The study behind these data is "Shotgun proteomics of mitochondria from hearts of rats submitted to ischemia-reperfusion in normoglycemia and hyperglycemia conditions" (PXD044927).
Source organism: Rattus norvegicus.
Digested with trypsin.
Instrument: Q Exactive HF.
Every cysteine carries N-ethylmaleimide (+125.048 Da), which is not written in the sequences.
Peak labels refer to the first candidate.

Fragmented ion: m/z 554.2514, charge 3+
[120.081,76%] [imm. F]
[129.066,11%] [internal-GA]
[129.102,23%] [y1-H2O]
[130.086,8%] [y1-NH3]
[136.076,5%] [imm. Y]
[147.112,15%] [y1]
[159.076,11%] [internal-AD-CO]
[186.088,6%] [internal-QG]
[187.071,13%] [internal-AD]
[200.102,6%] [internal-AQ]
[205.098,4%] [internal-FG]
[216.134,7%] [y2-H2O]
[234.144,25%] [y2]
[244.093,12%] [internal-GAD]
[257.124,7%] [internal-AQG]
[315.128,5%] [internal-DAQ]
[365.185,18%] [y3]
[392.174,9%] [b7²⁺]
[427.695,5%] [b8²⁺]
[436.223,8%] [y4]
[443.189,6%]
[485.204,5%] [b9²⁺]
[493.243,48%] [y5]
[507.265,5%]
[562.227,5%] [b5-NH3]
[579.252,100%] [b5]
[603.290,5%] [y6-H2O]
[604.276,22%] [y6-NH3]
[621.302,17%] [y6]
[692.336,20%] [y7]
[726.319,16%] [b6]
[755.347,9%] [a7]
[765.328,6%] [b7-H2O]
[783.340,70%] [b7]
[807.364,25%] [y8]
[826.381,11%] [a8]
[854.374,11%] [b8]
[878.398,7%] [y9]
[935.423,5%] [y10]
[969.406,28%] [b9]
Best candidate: RYSGDFGADAQGAMSK
Assignment confidence: 0.99
Lower-ranked matches: none found
PTMs: none; Calculated mass: 1659.7311 Da; Precursor mass error: +0.8 ppm; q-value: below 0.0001; Taxon: Rattus norvegicus